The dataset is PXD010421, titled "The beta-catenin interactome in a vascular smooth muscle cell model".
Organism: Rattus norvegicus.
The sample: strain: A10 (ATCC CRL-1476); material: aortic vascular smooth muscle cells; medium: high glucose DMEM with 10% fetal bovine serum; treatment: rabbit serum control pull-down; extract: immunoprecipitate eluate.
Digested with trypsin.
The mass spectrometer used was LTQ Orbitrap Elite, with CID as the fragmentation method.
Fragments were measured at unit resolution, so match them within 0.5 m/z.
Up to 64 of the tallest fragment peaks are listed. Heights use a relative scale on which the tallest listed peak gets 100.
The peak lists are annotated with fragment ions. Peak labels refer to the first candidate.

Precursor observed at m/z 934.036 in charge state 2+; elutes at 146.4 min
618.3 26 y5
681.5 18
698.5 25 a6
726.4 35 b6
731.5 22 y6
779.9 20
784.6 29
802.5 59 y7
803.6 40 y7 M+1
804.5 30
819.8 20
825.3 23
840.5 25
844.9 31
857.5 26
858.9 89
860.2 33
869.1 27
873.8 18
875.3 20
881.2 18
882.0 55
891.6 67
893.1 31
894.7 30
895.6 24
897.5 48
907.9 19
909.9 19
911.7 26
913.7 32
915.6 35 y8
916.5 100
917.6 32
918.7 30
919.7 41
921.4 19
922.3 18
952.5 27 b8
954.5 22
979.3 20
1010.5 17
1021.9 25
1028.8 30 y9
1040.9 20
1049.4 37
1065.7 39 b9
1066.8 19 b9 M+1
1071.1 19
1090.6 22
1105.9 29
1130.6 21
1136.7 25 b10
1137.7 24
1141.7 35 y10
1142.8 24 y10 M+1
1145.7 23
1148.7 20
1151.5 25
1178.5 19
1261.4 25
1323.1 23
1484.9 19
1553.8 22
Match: (+57.02)-VNINDIILIALNTDLR, 35%
Precursor neutral mass: 1866.057 Da